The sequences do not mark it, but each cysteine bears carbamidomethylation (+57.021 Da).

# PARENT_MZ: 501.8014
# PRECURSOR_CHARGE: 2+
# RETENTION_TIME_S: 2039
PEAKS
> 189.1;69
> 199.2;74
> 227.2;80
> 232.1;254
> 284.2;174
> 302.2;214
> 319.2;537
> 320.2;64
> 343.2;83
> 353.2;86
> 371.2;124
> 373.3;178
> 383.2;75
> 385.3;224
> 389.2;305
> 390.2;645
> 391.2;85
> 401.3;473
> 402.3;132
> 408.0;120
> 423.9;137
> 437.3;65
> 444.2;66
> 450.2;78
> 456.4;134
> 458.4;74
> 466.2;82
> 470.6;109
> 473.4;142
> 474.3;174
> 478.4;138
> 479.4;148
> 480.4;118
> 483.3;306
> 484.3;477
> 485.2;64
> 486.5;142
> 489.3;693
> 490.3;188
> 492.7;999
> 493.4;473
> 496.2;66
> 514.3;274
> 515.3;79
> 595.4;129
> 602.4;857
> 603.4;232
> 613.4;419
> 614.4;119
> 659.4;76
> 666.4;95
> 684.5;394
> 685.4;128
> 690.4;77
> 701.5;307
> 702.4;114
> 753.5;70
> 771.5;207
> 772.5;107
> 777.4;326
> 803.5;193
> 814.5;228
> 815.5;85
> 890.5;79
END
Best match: TSLVLVASGR (very strong, 99%)
Modified residues: none; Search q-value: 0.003; Residues whose order the peaks leave open: T1-S2, G9-R10
Labelled peaks:
- 189.1: b2+
- 232.1: y2+
- 284.2: b3-H2O+
- 302.2: b3+
- 319.2: y3+
- 373.3: a4+
- 383.2: b4-H2O+
- 390.2: y4+
- 391.2: y4+ M+1
- 401.3: b4+
- 402.3: b4+ M+1
- 408.0: y8++
- 489.3: y5+
- 490.3: y5+ M+1
- 492.7: parent-H2O++
- 496.2: b5-H2O+
- 514.3: b5+
- 515.3: b5+ M+1
- 595.4: b6-H2O+
- 602.4: y6+
- 603.4: y6+ M+1
- 613.4: b6+
- 614.4: b6+ M+1
- 666.4: b7-H2O+
- 684.5: b7+
- 685.4: b7+ M+1
- 701.5: y7+
- 702.4: y7+ M+1
- 753.5: b8-H2O+
- 771.5: b8+
- 772.5: b8+ M+1
- 814.5: y8+
- 815.5: y8+ M+1

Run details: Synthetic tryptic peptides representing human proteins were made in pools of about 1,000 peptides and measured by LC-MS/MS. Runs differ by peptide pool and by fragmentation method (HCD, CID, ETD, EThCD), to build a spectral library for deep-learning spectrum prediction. Experimental condition: run type: standard; material: synthetic tryptic peptide pool. Acquired on Orbitrap Fusion ETD with CID. The fragment scans are low resolution (about ±0.5 m/z). No biological sample was used; the peptides were synthesised.